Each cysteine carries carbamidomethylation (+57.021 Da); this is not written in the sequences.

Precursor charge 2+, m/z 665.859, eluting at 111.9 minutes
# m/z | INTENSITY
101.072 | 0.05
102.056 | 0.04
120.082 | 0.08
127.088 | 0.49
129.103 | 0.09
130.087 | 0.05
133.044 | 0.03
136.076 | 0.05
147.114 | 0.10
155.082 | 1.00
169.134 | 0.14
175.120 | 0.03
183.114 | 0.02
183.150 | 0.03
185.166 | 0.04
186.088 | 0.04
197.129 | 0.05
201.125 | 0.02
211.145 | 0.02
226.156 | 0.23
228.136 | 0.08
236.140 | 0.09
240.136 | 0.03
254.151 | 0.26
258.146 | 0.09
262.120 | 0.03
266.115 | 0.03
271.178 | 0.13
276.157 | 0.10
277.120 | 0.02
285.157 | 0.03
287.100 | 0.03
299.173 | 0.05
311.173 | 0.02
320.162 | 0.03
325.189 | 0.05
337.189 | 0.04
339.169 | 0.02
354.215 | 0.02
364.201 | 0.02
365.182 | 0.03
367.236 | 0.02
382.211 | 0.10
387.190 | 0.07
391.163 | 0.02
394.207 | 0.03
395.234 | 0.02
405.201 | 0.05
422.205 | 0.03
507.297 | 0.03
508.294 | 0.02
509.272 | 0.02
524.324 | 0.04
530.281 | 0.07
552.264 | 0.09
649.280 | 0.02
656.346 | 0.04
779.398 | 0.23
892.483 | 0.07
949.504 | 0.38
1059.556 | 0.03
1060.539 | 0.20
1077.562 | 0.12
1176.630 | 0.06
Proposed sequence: GPVQGIINFEQ[Deamidated]K
Posterior probability: 0.99
Mods: deamidation on Q11; Formula: C60H95N15O19; Theoretical neutral mass: 1329.6929 Da; Backbone bonds with an ion: 9 of 11; From protein: Superoxide dismutase [Cu-Zn] (SOD1, P00441); Location: 13-24; Measured neutral mass: 1329.703 Da; Order not fixed by the main ion series: G1-P2, I7-N8
Ion assignments: 155.082 [b2]; 127.088 [a2]; 949.504 [y8]; 254.151 [b3]; 779.398 [y6]; 226.156 [a3]; 1060.539 [y9-NH3]; 169.134 [internal PV-CO]; 1077.562 [y9]; 276.157 [y2]; 382.211 [b4]; 147.114 [y1]; 552.264 [y4]; 236.140 [b3-H2O]; 129.103 [y1-H2O]; 258.146 [y2-H2O]; 228.136 [internal VQ]; 120.082 [Imm-F]; 892.483 [y7]; 530.281 [y9-H2O++]; 387.190 [y3-H2O]; 1176.630 [y10]; 130.087 [y1-NH3]; 325.189 [internal PVQ]; 101.072 [Imm-Q]; 197.129 [internal PV]; 405.201 [y3]; 299.173 [internal QGI]; 102.056 [Imm-E]; 186.088 [internal QG]; 422.205 [b5-NH3]; 1059.556 [y9-H2O]; 262.120 [internal NF]; 365.182 [b4-NH3]; 285.157 [internal VQG]; 277.120 [internal FE]; 391.163 [internal NFE]; 649.280 [y5-NH3]; 364.201 [b4-H2O]; 354.215 [a4]

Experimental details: Sample from Homo sapiens. Recorded for this sample: method: Q Exactive, LC-MS/MS. The peptide ions were fragmented by HCD.